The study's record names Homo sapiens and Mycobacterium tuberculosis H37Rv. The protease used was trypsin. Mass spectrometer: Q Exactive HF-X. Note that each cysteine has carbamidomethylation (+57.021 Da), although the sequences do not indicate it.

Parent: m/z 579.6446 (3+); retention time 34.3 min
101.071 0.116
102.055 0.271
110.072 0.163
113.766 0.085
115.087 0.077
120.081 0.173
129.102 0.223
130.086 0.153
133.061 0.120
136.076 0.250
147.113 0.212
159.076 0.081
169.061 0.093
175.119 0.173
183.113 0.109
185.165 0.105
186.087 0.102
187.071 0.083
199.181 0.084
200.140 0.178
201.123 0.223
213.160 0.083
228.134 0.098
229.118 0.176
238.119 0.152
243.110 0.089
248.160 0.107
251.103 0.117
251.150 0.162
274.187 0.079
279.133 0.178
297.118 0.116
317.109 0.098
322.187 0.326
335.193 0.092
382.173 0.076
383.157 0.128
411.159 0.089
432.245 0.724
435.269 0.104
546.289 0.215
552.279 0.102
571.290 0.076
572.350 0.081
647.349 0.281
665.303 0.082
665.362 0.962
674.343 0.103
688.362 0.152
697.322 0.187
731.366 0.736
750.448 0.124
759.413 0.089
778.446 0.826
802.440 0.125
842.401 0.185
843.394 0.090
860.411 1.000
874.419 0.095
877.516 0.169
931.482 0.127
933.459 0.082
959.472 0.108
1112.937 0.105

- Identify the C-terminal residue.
  Lysine (K)

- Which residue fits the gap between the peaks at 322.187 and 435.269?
  It works out to 113.082, which fits leucine or isoleucine (L/I) (residue mass 113.084).

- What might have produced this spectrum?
  IHAITELVEGQNPSTK
How sure: confident

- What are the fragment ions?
  y1+ 147.113; y2+ 248.160; y3+ 335.193; y4+ 432.245; y5+ 546.289; y6+ 674.343; y7+ 731.366; y8+ 860.411; y9+ 959.472; b2+ 251.150; b3+ 322.187; b4+ 435.269; b6+ 665.362; b7+ 778.446; b8+ 877.516; y1-H2O+ 129.102; y1-NH3+ 130.086; y8-H2O+ 842.401; y8-NH3+ 843.394; b6-H2O+ 647.349; a7+ 750.448; int. EG-CO 159.076; int. EG-H2O 169.061; int. LV-CO 185.165; int. GQ 186.087; int. EG 187.071; int. VE-CO 201.123; int. LV 213.160; int. VE 229.118; int. QN 243.110; Q immonium 101.071; E immonium 102.055; H immonium 110.072

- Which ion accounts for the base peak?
  The peak at m/z 860.411 belongs to y8+, i.e. the last 8 residues (EGQNPSTK), charge 1+.

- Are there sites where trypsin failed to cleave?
  No.

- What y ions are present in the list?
  y1, y2, y3, y4, y5, y6, y7, y8 and y9.

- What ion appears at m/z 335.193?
  At m/z 335.193: y3+, corresponding to the last 3 residues (STK), charge 1+.